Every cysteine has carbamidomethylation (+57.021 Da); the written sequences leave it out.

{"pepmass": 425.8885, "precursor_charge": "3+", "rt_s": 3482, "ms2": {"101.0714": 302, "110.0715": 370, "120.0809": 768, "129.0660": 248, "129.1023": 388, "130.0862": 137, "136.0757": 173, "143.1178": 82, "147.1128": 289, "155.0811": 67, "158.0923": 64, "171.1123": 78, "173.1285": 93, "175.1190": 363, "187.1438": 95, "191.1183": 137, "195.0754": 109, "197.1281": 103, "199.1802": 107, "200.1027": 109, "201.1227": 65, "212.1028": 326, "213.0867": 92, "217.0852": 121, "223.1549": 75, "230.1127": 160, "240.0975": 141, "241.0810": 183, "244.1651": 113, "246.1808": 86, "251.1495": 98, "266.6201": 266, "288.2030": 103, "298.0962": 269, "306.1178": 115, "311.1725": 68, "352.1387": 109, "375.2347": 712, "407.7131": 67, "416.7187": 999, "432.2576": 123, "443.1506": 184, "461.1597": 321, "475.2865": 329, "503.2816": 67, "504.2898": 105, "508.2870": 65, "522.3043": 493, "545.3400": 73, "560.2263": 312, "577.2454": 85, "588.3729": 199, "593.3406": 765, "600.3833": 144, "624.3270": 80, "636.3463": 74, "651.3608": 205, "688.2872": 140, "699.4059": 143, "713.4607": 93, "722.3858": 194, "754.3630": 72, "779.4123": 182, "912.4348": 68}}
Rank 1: HCYVQLGATVK
Certainty: 99%
Monoisotopic mass: 1274.6441 Da
Precursor error: -0.4 ppm
Intensity explained: 33%
Bond coverage: 7 of 10
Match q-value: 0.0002
Protein match: Unconventional myosin-VIIb (Myo7b, Q99MZ6)
Taxon: Mus musculus
Order not shown by the fragments: H1-C2, G7-T9
Fragment assignments:
imm(Q) 101.0714
imm(H) 110.0715
y(1)-18 129.1023
y(1)-17 130.0862
imm(Y) 136.0757
y(1) 147.1128
y(4)-17(2+) 201.1227
int(GAT-18) 212.1028
int(GAT) 230.1127
y(2) 246.1808
b(2) 298.0962
b(3)-18 443.1506
b(3) 461.1597
y(5) 475.2865
b(4) 560.2263
y(6) 588.3729
b(5) 688.2872
y(7)-17 699.4059
Likely co-fragmented peptide: QEAFSIR/2 at m/z 425.72, with y(1) 175.1190, y(2) 288.2030, y(3) 375.2347, y(4) 522.3043, y(5) 593.3406, y(6) 722.3858

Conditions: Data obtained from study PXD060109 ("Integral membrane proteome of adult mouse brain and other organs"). The analysed material came from Mus musculus. Sample details: genotype: wild type; material: intestine; extract: integral membrane fraction (carbonate-extracted); time: adult. Digestion was done with trypsin.